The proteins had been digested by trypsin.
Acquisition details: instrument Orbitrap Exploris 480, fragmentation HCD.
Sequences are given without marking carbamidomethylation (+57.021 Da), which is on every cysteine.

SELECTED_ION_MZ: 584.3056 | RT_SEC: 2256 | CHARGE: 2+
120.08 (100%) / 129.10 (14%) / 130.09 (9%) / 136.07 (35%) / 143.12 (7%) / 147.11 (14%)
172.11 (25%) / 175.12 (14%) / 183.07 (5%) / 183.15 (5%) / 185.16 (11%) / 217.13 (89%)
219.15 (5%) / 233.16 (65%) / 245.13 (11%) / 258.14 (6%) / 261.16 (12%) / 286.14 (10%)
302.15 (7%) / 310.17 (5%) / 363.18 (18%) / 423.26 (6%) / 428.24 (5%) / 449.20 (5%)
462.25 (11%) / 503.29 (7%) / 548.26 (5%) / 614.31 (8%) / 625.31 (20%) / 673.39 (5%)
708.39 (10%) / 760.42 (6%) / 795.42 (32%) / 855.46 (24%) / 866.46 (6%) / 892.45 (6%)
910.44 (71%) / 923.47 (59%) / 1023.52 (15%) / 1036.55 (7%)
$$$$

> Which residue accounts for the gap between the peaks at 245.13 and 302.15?
Spacing 57.02 -> glycine (G), residue mass 57.02.

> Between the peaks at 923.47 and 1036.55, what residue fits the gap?
The two peaks differ by 113.08; this matches leucine or isoleucine (L/I), residue mass 113.08.

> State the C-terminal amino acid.
Lysine, symbol K.

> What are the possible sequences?
MIGASGLDLYK
ID confidence: 99%
Other candidates: none found

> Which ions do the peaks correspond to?
147.11: y1; 310.17: y2; 423.26: y3; 708.39: y6; 795.42: y7; 866.46: y8; 923.47: y9; 1036.55: y10; 245.13: b2; 302.15: b3; 129.10: y1-H2O; 130.09: y1-NH3; 217.13: a2; 258.14: internal-SGL; 286.14: internal-GLD; 136.07: Y immonium

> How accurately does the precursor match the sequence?
The calculated m/z is 584.3075, so the error is -3.3 ppm.